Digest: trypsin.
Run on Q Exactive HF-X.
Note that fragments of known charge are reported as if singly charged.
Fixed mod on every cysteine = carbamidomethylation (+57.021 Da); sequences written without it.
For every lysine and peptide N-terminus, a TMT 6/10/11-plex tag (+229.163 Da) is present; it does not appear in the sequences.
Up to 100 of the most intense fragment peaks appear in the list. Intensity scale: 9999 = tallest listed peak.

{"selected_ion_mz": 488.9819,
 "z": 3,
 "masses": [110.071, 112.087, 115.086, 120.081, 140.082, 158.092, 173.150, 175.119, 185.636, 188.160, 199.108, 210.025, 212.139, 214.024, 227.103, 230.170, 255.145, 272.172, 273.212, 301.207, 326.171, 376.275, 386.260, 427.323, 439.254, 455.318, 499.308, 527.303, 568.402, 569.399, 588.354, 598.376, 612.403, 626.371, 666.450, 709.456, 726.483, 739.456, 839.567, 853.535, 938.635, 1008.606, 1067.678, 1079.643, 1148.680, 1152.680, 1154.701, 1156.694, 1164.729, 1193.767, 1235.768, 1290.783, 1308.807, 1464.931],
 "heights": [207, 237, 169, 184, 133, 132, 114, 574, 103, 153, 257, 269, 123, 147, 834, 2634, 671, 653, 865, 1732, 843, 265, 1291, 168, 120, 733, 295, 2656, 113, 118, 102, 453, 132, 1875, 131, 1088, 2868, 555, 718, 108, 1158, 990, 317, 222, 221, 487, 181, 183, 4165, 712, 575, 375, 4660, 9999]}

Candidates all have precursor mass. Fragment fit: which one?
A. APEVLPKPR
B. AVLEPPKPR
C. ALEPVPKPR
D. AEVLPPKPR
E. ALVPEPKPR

It is A, APEVLPKPR. Matches among the b and y ions: 12 for A, 7 for B, 7 for C, 7 for D and 7 for E.

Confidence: secure, 99%
Assignments: y1 at 175.119 | y2 at 272.172 | y4 at 726.483 | y5 at 839.567 | y6 at 938.635 | y7 at 1067.678 | y8 at 1164.729 | b1 at 301.207 | b3 at 527.303 | b4 at 626.371 | b5 at 739.456 | b7 at 1193.767 | y1-NH3 at 158.092 | y2-NH3 at 255.145 | y3-NH3 at 612.403 | y4-NH3 at 709.456 | a1 at 273.212 | a3 at 499.308 | a4 at 598.376 | precursor at 1464.931 | int PE-CO at 199.108 | int PE at 227.103 | int PEV at 326.171 | int PK-CO at 427.323 | int PEVL at 439.254 | int PK at 455.318 | int LPK at 568.402 | immonium R-NH3 at 112.087 | tag ion at 230.170